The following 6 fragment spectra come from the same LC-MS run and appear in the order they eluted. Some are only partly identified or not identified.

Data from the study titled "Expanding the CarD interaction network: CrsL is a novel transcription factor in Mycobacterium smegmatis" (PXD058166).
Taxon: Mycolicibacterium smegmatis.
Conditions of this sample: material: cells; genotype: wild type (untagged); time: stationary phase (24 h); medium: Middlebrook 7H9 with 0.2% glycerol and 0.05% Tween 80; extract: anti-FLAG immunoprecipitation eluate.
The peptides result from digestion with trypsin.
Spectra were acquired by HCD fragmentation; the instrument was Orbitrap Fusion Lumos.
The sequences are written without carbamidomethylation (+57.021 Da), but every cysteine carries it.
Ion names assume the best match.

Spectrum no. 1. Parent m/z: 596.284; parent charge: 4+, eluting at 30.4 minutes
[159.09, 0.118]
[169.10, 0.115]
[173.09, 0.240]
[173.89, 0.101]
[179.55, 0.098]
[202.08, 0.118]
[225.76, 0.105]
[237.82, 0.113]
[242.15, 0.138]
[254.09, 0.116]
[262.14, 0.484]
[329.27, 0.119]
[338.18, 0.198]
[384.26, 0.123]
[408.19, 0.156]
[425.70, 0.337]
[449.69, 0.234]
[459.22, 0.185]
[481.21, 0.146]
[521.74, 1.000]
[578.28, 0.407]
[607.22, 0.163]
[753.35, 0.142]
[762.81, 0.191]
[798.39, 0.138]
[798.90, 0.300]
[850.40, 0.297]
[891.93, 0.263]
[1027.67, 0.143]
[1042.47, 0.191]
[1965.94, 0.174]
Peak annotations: y2 (338.18), y6 (753.35), y7 (850.40), y7^2 (425.70), b10 (1042.47), b10^2 (521.74), b11^2 (578.28)
ID: NHPGHAEAVEIVYDPAQTDYR
Confidence: fairly confident
Mods: none
Chemical formula: C104H152N30O35
Source protein: Peptide methionine sulfoxide reductase MsrA (msrA, A0R6A2)
Location: 46-66

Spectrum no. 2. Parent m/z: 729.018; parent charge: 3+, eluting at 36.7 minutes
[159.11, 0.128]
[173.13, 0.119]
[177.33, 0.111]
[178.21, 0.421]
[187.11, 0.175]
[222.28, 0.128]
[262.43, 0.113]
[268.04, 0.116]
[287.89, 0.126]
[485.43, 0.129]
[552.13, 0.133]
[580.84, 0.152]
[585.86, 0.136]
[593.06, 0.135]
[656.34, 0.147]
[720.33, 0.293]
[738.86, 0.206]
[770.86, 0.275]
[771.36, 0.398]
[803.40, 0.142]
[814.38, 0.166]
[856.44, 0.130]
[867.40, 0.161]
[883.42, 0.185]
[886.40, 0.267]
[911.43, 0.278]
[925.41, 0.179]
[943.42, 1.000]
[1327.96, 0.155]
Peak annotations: y6 (720.33), y7 (867.40), y14^2 (770.86), y15^2 (814.38), y17^2 (886.40), y19^2 (943.42), b2 (187.11), y6-CH4SO (656.34), y7-CH4SO (803.40), y14-CH4SO^2 (738.86), y19-CH4SO^2 (911.43), a2 (159.11), y14^2+i (771.36)
ID: VSIGGGSSPGGPDHLFPM(+15.99)ETAR
Confidence: fairly confident
Mods: oxidation on M18
Chemical formula: C93H145N27O32S

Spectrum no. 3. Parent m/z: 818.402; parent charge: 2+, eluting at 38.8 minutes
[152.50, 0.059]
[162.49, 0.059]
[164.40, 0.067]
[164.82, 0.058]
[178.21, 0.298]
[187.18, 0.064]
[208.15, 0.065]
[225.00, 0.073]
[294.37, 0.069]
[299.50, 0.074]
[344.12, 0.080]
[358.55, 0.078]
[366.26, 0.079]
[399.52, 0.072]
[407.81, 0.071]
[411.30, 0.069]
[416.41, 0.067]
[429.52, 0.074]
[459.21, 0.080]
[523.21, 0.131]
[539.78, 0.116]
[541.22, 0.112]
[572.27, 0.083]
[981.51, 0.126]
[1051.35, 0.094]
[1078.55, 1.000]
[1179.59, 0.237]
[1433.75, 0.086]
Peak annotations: y9 (981.51), y10 (1078.55), y10^2 (539.78), y11 (1179.59), b4 (344.12), b6-NH3 (541.22)
ID: NGDGLTPGSAELSYVR
Confidence: fairly confident
Mods: none
Chemical formula: C69H110N20O26
Source protein: Phospho-N-acetylmuramoyl-pentapeptide-transferase (mraY, A0R019)
Location: 139-154

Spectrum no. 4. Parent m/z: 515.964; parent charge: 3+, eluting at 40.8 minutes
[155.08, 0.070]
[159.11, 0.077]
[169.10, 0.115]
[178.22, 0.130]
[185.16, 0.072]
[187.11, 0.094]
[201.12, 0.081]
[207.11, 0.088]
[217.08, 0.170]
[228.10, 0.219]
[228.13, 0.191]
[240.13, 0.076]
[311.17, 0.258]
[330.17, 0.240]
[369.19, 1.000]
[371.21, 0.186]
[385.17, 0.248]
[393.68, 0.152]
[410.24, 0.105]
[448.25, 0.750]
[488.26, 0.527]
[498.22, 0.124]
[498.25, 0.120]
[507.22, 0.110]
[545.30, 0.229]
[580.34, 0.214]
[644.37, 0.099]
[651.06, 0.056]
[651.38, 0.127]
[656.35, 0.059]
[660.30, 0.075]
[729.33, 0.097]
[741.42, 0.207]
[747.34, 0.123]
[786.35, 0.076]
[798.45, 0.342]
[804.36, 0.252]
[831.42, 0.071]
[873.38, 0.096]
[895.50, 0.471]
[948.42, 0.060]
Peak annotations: y4 (545.30), y5 (644.37), y6 (741.42), y6^2 (371.21), y7 (798.45), y8 (895.50), y8^2 (448.25), b2 (228.13), b6 (580.34), b7 (651.38), int. PAA (240.13), int. PAAA (311.17), int. QLPA (410.24)
ID: VQLPAAAPGPVQELR
Confidence: confident
Mods: none
Chemical formula: C69H116N20O20
Source protein: Signal peptide peptidase SppA, 67K type (sppA, A0QSH0)
Location: 87-101

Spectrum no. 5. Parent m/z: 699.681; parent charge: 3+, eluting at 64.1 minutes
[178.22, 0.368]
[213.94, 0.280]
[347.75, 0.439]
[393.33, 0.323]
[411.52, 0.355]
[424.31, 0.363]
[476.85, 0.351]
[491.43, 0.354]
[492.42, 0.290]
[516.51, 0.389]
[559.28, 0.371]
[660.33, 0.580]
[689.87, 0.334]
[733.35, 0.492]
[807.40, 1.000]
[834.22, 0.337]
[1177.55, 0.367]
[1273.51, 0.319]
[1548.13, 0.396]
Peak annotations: y5 (559.28), y6 (660.33), y7 (807.40), b7 (733.35), b11 (1177.55)
ID: VAEQYAAPFEAIFTSPEAR
Confidence: fairly confident
Mods: none
Chemical formula: C96H141N23O30
Source protein: Transcriptional regulator, TetR family protein (MSMEG_1430, A0QSC4)
Location: 132-150

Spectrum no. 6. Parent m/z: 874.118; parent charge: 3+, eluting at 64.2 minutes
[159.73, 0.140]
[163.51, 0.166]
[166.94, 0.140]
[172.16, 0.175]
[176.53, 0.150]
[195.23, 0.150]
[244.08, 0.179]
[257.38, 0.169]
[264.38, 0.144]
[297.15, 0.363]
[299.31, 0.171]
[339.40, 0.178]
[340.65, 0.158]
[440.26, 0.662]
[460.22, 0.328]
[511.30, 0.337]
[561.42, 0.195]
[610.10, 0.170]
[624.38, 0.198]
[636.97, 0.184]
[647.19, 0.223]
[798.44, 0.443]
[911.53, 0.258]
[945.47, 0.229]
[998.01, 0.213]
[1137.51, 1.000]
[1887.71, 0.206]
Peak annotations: y4 (440.26), y5 (511.30), y6 (624.38), y8 (798.44), y9 (911.53), b12 (1137.51), int. PAQ (297.15), int. PAQY (460.22)
ID: (+42.01)-TATDDAVGGHAVPAQYLLSSLAPAPR
Confidence: tentative